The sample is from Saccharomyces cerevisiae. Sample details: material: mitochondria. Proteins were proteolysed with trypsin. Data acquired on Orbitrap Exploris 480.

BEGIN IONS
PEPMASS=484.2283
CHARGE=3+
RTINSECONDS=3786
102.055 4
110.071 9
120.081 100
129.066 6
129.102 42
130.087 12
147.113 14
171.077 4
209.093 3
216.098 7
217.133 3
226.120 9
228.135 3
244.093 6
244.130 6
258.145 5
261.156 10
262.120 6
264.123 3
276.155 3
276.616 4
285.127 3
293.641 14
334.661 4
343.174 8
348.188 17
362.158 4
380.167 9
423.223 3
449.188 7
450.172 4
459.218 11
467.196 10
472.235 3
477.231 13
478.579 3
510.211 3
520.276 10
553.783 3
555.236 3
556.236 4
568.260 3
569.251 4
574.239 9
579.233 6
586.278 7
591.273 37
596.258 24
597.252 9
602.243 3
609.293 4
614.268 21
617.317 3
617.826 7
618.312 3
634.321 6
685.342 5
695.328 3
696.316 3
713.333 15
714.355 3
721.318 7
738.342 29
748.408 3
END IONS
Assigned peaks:
- immonium E, 102.06
- immonium H, 110.07
- immonium F, 120.08
- y1-H2O, 129.10
- y1-NH3, 130.09
- y1, 147.11
- int NE-CO, 216.10
- int NE, 244.09
- y2-NH3, 244.13
- y2, 261.16
- int FN, 262.12
- y3, 348.19
- b3-H2O, 362.16
- b3, 380.17
- b4-H2O, 449.19
- b4-NH3, 450.17
- y4-H2O, 459.22
- b4, 467.20
- y4, 477.23
- y5, 591.27
- b5-H2O, 596.26
- b5, 614.27
- a6, 685.34
- b6-H2O, 695.33
- b6-NH3, 696.32
- b6, 713.33
- y6-NH3, 721.32
- y6, 738.34
First choice: NQHSFVFNESNK
Assignment confidence: 95%
Also possible: none close
Modified residues: none
Chemical formula: C63H91N19O21
Error: -0.4 ppm
Bonds covered: 9 of 11
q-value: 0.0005
Source protein: NADH-cytochrome b5 reductase 2 (MCR1, P36060)
Position in protein: 34-45
Neutral mass: 1449.663 Da